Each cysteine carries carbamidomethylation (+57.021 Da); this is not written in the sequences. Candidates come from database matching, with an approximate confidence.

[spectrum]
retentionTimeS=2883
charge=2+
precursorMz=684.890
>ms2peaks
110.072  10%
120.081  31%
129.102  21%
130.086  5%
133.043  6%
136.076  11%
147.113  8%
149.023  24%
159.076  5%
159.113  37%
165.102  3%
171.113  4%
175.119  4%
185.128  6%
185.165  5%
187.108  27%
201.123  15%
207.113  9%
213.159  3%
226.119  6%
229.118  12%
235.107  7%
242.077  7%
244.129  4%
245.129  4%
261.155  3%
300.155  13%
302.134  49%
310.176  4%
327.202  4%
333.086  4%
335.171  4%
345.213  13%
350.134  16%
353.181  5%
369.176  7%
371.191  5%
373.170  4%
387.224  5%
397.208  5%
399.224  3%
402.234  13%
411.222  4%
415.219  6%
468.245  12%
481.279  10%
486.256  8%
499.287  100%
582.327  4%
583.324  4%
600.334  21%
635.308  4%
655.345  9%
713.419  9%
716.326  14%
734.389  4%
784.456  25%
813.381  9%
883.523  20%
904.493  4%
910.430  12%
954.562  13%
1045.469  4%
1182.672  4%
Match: SVDLAVALTPGPTK
Match probability: 99%
Molecular formula: C61H105N15O20; Matched intensity: 66%; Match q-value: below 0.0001; Observed mass: 1367.765 Da; Residues whose order the peaks leave open: S1-V2, P12-T13
Identified fragments: 129.102: y1-18, 130.086: y1-17, 147.113: y1, 159.113: a2, 171.113: AV internal, 185.128: LA internal, 187.108: b2, 201.123: DL-28 internal, 229.118: DL internal, 300.155: DLA internal, 302.134: b3, 327.202: y3-18, 345.213: y3, 353.181: TPGP internal, 387.224: a4, 397.208: b4-18, 399.224: VDLA internal, 402.234: y4, 415.219: b4, 468.245: b5-18, 481.279: y5-18, 486.256: b5, 499.287: y5, 582.327: y6-18, 583.324: y12-17^2+, 600.334: y6, 713.419: y7, 784.456: y8, 883.523: y9, 954.562: y10, 1182.672: y12

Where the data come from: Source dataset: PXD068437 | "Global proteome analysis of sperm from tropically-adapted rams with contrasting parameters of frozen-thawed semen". Source organism: Ovis aries. Label-free shotgun proteomics of sperm from tropically adapted hair rams classified as high or low semen freezability based on the loss of post-thaw motility. Each ram contributed two pooled sperm samples, from odd- and even-numbered collection days, each run in technical duplicate. The aim was to find proteins linked to sperm cryotolerance. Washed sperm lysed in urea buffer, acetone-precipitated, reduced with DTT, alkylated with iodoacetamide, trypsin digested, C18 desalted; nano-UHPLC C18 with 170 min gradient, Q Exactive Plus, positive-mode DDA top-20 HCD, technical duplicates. Recorded for this sample: strain: hair sheep. Digest: trypsin. These spectra were measured on Q Exactive Plus.